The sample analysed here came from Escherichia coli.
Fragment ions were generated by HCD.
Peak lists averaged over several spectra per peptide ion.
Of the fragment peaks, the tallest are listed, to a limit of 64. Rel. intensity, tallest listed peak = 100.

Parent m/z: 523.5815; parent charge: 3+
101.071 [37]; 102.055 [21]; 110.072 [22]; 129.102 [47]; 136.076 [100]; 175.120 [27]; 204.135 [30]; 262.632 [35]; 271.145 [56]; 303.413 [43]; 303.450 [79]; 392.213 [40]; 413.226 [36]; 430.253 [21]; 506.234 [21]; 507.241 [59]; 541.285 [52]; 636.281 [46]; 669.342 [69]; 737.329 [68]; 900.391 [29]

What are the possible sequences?
#1 ARANQQYTEN(+0.98)STGK [very high]

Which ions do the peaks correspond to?
101.071  imm(Q)
102.055  imm(E)
129.102  y1-H2O
136.076  imm(Y)
204.135  y2
262.632  b5-NH3++
271.145  b5++
392.213  y4
413.226  b4
507.241  y5
541.285  b5
636.281  y6
669.342  b6
737.329  y7
900.391  y8

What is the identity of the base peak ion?
The signal at m/z 136.076 corresponds to imm(Y), namely the immonium ion of tyrosine.